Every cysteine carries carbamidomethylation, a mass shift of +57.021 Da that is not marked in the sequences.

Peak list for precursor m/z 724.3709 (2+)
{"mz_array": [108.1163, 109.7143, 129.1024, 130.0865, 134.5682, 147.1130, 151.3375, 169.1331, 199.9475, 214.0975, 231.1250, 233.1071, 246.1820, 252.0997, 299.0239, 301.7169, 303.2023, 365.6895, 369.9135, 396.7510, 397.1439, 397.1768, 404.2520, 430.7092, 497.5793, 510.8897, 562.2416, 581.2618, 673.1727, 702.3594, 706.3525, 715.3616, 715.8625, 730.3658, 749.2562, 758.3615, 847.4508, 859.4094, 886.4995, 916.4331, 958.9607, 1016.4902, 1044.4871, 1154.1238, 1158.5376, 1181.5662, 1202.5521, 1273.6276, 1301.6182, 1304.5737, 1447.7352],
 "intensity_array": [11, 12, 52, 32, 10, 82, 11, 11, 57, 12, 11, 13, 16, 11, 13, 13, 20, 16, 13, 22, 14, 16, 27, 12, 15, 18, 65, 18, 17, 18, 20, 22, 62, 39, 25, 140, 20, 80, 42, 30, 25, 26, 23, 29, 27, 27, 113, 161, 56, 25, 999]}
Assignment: SRGTCPVTGQTGVK (prob. 99%)
Chemical formula: C58H102N20O21S | Calculated monoisotopic mass: 1446.7249 Da | Bonds covered: 8 of 13 | Source protein: Uncharacterized protein (FUT82_15570, A0A0B7H029) | Measured neutral mass: 1446.727 Da | Residues whose order the peaks leave open: S1-C5, P6-V7
Interpreted peaks:
* 129.1024 = y1-H2O
* 130.0865 = y1-NH3
* 147.1130 = y1
* 246.1820 = y2
* 303.2023 = y3
* 404.2520 = y4
* 562.2416 = b5
* 715.3616 = precursor-H2O²⁺
* 715.8625 = precursor-NH3²⁺
* 730.3658 = a7
* 758.3615 = b7
* 859.4094 = b8
* 886.4995 = y9
* 916.4331 = b9
* 1016.4902 = a10
* 1044.4871 = b10
* 1202.5521 = b12
* 1273.6276 = a13
* 1301.6182 = b13
* 1447.7352 = precursor

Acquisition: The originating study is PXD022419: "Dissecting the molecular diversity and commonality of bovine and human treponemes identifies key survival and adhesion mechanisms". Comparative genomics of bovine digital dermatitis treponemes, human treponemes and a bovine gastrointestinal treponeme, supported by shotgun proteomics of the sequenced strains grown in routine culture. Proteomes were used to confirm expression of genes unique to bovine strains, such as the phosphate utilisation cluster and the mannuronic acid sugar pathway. Sample conditions: organism: Treponema phagedenis; material: cell pellet. Digestion enzyme: trypsin. The mass spectrometer used for acquisition was Q Exactive.